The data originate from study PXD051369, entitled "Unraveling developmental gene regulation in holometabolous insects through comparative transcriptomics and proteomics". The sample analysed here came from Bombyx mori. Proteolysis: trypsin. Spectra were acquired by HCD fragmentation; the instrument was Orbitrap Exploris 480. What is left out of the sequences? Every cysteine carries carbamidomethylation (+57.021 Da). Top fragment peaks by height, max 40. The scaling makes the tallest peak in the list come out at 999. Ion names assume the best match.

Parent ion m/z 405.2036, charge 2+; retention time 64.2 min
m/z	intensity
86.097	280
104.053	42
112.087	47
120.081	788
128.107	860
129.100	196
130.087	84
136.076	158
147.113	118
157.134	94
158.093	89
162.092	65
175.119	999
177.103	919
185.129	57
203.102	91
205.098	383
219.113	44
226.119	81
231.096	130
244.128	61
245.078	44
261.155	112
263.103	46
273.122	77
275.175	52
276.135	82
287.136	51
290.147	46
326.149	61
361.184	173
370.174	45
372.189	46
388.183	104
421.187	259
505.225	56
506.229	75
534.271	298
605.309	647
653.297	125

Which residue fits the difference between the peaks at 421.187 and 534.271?
A gap of 113.084 fits leucine or isoleucine (L/I), residue mass 113.084.

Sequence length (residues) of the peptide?
A total of 7 residues.

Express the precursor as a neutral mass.
808.393 Da, i.e. (m/z − 1.00728) × 2.

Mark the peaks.
175.119 [y1], 290.147 [y2], 421.187 [y3], 534.271 [y4], 605.309 [y5], 205.098 [b2], 276.135 [b3], 158.093 [y1-NH3], 273.122 [y2-NH3], 177.103 [a2], 157.134 [internal AL-CO], 185.129 [internal AL], 219.113 [internal FA], 86.097 [L/I immonium], 104.053 [M immonium], 112.087 [R-NH3 immonium], 120.081 [F immonium]

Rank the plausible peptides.
GFALMDR, 98%

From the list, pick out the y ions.
y1, y2, y3, y4 and y5.

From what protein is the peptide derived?
Bmp-2 (Q1G0N2), residues 146 to 152; it is shared, with other genes numbering 4.

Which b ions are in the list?
b2 and b3.

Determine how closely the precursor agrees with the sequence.
Expected m/z 405.2024; deviation +3.1 ppm.